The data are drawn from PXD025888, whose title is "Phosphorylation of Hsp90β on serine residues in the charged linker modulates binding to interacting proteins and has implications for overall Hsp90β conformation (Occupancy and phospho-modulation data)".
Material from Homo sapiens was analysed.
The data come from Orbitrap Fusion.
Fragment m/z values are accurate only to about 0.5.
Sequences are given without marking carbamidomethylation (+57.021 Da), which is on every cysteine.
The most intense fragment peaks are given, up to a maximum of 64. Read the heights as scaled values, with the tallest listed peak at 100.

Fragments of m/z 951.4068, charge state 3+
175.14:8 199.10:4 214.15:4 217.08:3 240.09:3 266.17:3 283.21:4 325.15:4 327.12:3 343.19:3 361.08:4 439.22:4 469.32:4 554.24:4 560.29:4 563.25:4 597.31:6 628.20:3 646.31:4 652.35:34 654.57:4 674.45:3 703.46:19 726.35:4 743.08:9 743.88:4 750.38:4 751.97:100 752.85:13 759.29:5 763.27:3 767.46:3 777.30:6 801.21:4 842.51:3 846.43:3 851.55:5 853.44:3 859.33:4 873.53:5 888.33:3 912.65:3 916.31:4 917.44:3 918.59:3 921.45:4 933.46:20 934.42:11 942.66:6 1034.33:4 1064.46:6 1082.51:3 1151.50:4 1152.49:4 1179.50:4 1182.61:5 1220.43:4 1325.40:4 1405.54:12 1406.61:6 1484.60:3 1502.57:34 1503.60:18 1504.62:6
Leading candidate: GSSEQAESDNMDVPPEDDSK[+8.0142]EGAGEQK[+8.0142]
Conf.: 0.99
Competing matches: -
Formula: C99[13C]12H174N28[15N]4O53S; Monoisotopic mass: 2851.1909 Da; Explained intensity: 50%; Source protein: Interleukin enhancer-binding factor 3 (ILF3, Q12906); Position in protein: 55-81; Organism: Homo sapiens; Neutral mass: 2851.199 Da
Explained peaks:
175.14 8 none
199.10 4 none
214.15 4 none
217.08 3 none
240.09 3 none
266.17 3 y2-NH3
283.21 4 y2
325.15 4 none
327.12 3 none
343.19 3 none
361.08 4 b4
439.22 4 none
469.32 4 none
554.24 4 none
560.29 4 b6
563.25 4 none
597.31 6 y6
628.20 3 none
646.31 4 none
652.35 34 none
654.57 4 none
674.45 3 none
703.46 19 y13++
726.35 4 y7
743.08 9 y14-H2O++
743.88 4 none
750.38 4 none
751.97 100 y14++
752.85 13 none
759.29 5 none
763.27 3 none
767.46 3 none
777.30 6 none
801.21 4 none
842.51 3 none
846.43 3 none
851.55 5 none
853.44 3 none
859.33 4 none
873.53 5 none
888.33 3 none
912.65 3 none
916.31 4 none
917.44 3 none
918.59 3 none
921.45 4 none
933.46 20 none
934.42 11 none
942.66 6 none
1034.33 4 none
1064.46 6 y10
1082.51 3 y20++
1151.50 4 none
1152.49 4 none
1179.50 4 y11
1182.61 5 y22++
1220.43 4 none
1325.40 4 none
1405.54 12 y13
1406.61 6 y13 M+1
1484.60 3 y14-H2O
1502.57 34 y14
1503.60 18 y14 M+1
1504.62 6 none